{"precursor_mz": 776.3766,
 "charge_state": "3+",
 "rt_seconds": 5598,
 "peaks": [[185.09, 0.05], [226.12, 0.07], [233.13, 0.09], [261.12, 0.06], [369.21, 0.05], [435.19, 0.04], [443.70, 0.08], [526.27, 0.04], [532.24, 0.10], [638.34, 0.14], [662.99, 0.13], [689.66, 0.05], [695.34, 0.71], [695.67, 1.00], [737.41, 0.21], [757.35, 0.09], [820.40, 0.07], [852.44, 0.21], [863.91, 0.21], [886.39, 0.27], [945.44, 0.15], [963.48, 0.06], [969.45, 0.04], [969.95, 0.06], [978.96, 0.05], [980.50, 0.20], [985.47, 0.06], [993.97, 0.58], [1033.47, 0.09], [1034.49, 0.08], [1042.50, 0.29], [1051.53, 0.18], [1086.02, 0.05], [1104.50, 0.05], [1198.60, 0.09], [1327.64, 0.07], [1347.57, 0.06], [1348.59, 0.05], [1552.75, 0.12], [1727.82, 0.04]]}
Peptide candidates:
1. [Carbamyl]-LSPPYSSPQEFAQDVGRMFK: 99%
Molecular formula: C104H155N27O32S | Calculated monoisotopic mass: 2326.1052 Da | Precursor mass error: +1.2 ppm | Bonds covered: 14 of 19 | Protein: Transcription intermediary factor 1-beta (TRIM28, Q13263) | Taxon: Homo sapiens
Peak identities:
* 695.67 = y(18)³⁺ 13C
* 695.34 = y(18)³⁺
* 993.97 = y(17)²⁺
* 1042.50 = y(18)²⁺
* 852.44 = y(7)
* 737.41 = y(6)
* 863.91 = y(15)²⁺
* 980.50 = y(8)
* 1051.53 = y(9)
* 945.44 = y(16)²⁺
* 638.34 = y(5)
* 662.99 = y(17)³⁺
* 1552.75 = y(13)
* 532.24 = internal PPYSS
* 1198.60 = y(10)
* 233.13 = internal PY-CO
* 757.35 = b(7)-H2O
* 226.12 = b(2)-H2O
* 820.40 = y(14)²⁺
* 1327.64 = y(11)
* 963.48 = y(8)-NH3
* 985.47 = y(17)-NH3²⁺
* 261.12 = internal PY
* 185.09 = internal SP
* 369.21 = y(6)²⁺
* 1086.02 = y(19)²⁺
* 435.19 = internal PYSS
* 526.27 = y(9)²⁺

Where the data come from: Sample: Homo sapiens. Sample details: strain: U2OS; treatment: hydroxyurea; time: 24 h; extract: His10-SUMO-2 conjugate purification (denaturing). enzyme=trypsin. Acquired with HCD fragmentation.